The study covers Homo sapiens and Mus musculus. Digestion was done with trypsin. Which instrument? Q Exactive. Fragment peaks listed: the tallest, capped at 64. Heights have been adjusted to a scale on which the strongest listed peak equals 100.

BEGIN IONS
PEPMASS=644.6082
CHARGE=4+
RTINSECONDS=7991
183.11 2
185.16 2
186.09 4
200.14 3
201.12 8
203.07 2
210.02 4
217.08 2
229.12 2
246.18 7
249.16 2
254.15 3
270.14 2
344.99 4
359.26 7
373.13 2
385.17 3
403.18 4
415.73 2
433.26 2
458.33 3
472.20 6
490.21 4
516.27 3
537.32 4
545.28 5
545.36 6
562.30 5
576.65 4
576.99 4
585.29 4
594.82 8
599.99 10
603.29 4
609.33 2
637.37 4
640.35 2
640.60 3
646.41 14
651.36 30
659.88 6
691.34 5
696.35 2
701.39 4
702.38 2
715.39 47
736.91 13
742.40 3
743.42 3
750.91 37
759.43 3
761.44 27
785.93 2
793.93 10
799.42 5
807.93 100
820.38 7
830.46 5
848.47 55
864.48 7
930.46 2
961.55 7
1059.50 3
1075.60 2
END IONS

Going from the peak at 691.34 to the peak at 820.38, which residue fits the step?
The separation is 129.04, consistent with glutamate (E) at residue mass 129.04.

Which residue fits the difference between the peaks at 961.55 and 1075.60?
Peak-to-peak difference 114.05; matches asparagine (N), residue mass 114.04.

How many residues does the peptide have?
22 residues.

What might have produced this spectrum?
{"RLYQ[Deamidated]EEIRVLQANISDTSVIVK": 0.98}

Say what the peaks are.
{"int IS-H2O": 183.11, "int AN": 186.09, "int IS": 201.12, "int SD": 203.07, "int DT": 217.08, "y_2": 246.18, "y_3": 359.26, "int DTSV": 403.18, "y_8-H2O^2+": 415.73, "b_3": 433.26, "y_4": 458.33, "b_8^2+": 545.28, "y_5": 545.36, "b_4": 562.30, "b_14^3+": 576.65, "b_14^3+ M+1": 576.99, "b_9^2+": 594.82, "prec-NH3^4+": 640.35, "prec-NH3^4+ M+1": 640.60, "y_6": 646.41, "b_10^2+": 651.36, "b_5": 691.34, "b_11^2+": 715.39, "b_12-NH3^2+": 742.40, "y_7-H2O": 743.42, "b_12^2+": 750.91, "y_7": 761.44, "b_13-NH3^2+": 799.42, "b_13^2+": 807.93, "b_6": 820.38, "y_8-H2O": 830.46, "y_8": 848.47, "b_14^2+": 864.48, "y_9": 961.55, "y_10": 1075.60}

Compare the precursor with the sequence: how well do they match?
Against the calculated m/z of 644.6077, the error is +0.8 ppm.